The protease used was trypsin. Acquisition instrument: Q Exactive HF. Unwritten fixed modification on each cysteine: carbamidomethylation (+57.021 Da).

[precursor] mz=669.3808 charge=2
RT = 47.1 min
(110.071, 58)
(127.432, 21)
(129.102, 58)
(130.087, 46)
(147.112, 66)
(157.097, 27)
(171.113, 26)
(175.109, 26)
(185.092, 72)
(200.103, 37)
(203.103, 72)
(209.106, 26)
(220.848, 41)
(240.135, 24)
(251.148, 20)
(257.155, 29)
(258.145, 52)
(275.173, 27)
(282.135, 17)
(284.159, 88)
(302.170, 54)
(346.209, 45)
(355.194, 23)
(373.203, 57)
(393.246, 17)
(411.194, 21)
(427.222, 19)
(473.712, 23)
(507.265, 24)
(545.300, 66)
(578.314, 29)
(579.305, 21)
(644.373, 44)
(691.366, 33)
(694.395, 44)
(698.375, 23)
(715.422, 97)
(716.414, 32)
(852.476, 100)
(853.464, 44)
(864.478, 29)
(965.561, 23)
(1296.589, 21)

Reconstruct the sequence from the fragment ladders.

With m/z 669.3808 and charge 2+, the precursor has a neutral mass of 1336.747 Da.

y ions, from the C-terminus, starting at water plus a proton (19.018):
y1 147.112: +128.094 = K
y2 275.173: +128.061 = Q
y3 346.209: +71.036 = A
y5 545.300: +199.091 = a mass that would fit A + Q
y6 644.373: +99.073 = V
y7 715.422: +71.049 = A
y8 852.476: +137.054 = H
y9 965.561: +113.085 = L/I
Step from the final y ion to the whole peptide (MH+): 372.19 = unidentified residues

The b series is read from the N-terminus and starts from a proton (1.007):
b2 203.103: +202.096 = a mass that would fit A + M, or T + T
b3 302.170: +99.067 = V
b4 373.203: +71.033 = A
b? 694.395: +321.192 = unidentified residues

That gives [gap 202.096]VALHAV[gap 199.091]AQK; these steps do not settle the rest. Each L may be isoleucine.

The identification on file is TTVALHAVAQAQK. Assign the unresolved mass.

The gap of 202.096 is TT, calculated 202.095.
The gap of 199.091 is AQ, calculated 199.096.
Its calculated mass is 1336.746 Da, and the precursor gives 1336.747.

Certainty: high, 99%
Assignments:
y8	852.476
y7	715.422
b3-H2O	284.159
b2	203.103
b2-H2O	185.092
y5	545.300
y1	147.112
imm H	110.071
y1-H2O	129.102
b4	373.203
b3	302.170
y2-NH3	258.145
y1-NH3	130.087
y3	346.209
b7	694.395
y6	644.373
int. AQ	200.103
b9	864.478
y2	275.173
a2	175.109
int. VA	171.113
y9	965.561
b4-H2O	355.194
y7-NH3	698.375
int. LH	251.148